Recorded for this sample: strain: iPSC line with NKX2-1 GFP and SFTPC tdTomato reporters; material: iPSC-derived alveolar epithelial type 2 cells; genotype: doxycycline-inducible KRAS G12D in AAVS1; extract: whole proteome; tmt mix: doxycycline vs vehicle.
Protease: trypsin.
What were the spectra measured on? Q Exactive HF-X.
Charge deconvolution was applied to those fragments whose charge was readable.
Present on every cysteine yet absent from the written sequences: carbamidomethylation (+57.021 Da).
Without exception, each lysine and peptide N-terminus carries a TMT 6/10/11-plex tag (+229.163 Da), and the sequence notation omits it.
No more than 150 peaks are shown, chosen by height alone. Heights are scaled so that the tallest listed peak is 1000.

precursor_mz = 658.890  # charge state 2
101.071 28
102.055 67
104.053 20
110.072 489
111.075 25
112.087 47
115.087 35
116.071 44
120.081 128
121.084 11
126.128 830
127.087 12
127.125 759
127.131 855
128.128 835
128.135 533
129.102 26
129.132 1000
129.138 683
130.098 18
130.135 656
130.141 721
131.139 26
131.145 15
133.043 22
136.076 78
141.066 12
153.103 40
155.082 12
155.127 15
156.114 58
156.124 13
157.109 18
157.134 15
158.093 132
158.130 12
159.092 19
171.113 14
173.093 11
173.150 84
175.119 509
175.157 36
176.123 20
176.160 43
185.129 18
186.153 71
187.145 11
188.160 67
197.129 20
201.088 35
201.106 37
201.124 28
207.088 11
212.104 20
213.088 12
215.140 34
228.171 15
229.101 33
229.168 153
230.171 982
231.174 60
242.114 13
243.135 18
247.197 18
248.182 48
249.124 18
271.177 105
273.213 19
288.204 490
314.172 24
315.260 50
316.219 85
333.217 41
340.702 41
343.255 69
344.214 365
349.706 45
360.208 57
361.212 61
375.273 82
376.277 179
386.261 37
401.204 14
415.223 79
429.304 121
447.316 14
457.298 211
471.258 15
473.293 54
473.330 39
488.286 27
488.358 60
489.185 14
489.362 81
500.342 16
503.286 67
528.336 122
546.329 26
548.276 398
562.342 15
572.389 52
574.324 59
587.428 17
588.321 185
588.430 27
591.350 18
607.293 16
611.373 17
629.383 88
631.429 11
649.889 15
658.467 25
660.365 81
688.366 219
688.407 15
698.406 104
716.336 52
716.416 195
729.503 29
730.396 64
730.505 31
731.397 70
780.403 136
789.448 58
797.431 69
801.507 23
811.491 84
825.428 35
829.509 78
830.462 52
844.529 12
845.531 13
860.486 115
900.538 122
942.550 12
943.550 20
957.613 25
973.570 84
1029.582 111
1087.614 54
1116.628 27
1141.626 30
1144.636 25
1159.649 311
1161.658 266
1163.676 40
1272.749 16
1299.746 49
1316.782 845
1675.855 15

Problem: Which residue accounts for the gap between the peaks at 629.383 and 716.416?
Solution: The distance between the peaks is 87.033, which fits the residue mass of serine (S), 87.032.

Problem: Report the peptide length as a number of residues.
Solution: It contains 10 residues.

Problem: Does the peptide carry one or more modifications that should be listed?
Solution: Modifications to report: none.

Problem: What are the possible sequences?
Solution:
1. NLATSLAELR - 99%

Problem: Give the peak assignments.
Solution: 129.132 reporter ion, 230.171 whole tag, 127.131 reporter ion, 1316.782 p, 128.128 reporter ion, 126.128 reporter ion, 127.125 reporter ion, 130.141 reporter ion, 129.138 reporter ion, 130.135 reporter ion, 128.135 reporter ion, 175.119 y1, 288.204 y2, 344.214 b1, 457.298 b2, 716.416 b5, 158.093 y1-NH3, 528.336 b3, 900.538 b7, 429.304 a2, 860.486 y8, 1029.582 b8, 271.177 y2-NH3, 698.406 b5-H2O, 629.383 b4, 316.219 a1, 973.570 y9, 811.491 b6-H2O, 829.509 b6, 102.055 imm. E, 231.174 whole tag 13C, 789.448 y7, 112.087 imm. R-NH3, 488.286 y4, 131.139 reporter ion, 314.172 LAE internal, 801.507 a6, 176.123 y1 13C, 157.109 y1-H2O, 611.373 b4-H2O, 500.342 a3, 649.889 p-H2O++, 131.145 reporter ion, 471.258 y4-NH3, 688.407 y6, 401.204 SLAE internal

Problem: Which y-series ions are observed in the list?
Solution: y1, y2, y4, y6, y7, y8 and y9.

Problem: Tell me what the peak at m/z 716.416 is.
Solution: The signal at m/z 716.416 is annotated b5: the first 5 residues (NLATS), charge 1+.